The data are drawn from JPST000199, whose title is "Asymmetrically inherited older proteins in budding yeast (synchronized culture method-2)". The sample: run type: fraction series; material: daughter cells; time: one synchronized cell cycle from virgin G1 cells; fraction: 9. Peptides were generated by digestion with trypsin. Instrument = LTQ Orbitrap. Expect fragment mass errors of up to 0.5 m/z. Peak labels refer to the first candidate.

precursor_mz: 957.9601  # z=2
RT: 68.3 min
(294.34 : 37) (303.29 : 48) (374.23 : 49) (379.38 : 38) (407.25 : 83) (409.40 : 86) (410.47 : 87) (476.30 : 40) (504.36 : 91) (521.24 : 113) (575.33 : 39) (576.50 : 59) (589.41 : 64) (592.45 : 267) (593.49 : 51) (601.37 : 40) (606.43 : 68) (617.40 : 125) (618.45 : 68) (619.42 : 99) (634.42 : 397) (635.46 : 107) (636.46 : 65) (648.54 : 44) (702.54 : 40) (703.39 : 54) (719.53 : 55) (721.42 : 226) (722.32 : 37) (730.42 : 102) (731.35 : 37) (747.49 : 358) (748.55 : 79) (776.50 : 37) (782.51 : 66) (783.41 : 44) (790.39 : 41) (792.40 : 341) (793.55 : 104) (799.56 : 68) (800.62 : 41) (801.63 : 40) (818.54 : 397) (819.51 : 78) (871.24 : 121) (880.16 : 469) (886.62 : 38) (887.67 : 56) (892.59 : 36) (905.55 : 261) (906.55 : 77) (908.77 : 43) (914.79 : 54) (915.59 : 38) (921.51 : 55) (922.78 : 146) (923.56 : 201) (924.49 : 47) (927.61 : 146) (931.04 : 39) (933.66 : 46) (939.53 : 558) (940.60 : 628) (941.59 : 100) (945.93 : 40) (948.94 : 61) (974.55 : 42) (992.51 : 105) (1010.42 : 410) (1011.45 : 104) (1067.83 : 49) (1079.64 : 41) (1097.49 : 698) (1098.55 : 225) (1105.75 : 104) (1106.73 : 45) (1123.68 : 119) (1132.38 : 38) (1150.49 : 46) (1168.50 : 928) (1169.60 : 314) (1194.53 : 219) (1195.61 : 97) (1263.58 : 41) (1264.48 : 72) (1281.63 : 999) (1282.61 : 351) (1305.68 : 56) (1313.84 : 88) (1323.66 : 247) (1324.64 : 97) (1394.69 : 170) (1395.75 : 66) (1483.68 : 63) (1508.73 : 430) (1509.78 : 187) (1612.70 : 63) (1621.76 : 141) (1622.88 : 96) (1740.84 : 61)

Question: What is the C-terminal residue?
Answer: Arginine, i.e. R.

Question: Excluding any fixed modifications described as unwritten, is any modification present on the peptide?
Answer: Yes, specifically carbamidomethylation on C14.

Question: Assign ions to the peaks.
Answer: 294.34 [b3] | 303.29 [y2] | 379.38 [a4] | 407.25 [b4] | 504.36 [b5-NH3] | 521.24 [b5] | 575.33 [y4-NH3] | 592.45 [y4] | 593.49 [y4 iso1] | 606.43 [a6] | 617.40 [b6-NH3] | 634.42 [b6] | 635.46 [b6 iso1] | 703.39 [y5-H2O] | 719.53 [a7] | 721.42 [y5] | 722.32 [y5 iso1] | 730.42 [b7-NH3] | 731.35 [b7-NH3 iso1] | 747.49 [b7] | 748.55 [b7 iso1] | 792.40 [y6] | 793.55 [y6 iso1] | 818.54 [b8] | 819.51 [b8 iso1] | 871.24 [b16(2+) or y15-H2O(2+)] | 880.16 [y15(2+)] | 887.67 [b9-H2O] | 905.55 [b9] | 906.55 [b9 iso1] | 923.56 [y7] | 924.49 [y7 iso1] | 974.55 [b10-H2O] | 992.51 [b10] | 1010.42 [y8] | 1011.45 [y8 iso1] | 1097.49 [y9] | 1098.55 [y9 iso1] | 1105.75 [b11-H2O] | 1123.68 [b11] | 1150.49 [y10-H2O] | 1168.50 [y10] | 1169.60 [y10 iso1] | 1263.58 [y11-H2O] | 1264.48 [y11-NH3] | 1281.63 [y11] | 1282.61 [y11 iso1] | 1305.68 [b13-H2O] | 1323.66 [b13] | 1324.64 [b13 iso1] | 1394.69 [y12] | 1395.75 [y12 iso1] | 1483.68 [b14] | 1508.73 [y13] | 1509.78 [y13 iso1] | 1612.70 [b15] | 1621.76 [y14] | 1622.88 [y14 iso1]

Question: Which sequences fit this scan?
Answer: VGHINIIASSMAEC[Carbamidomethyl]EQR
Confidence: 99%

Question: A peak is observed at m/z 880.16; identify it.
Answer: At m/z 880.16: y15(2+), corresponding to the last 15 residues (HINIIASSMAECEQR), charge 2+.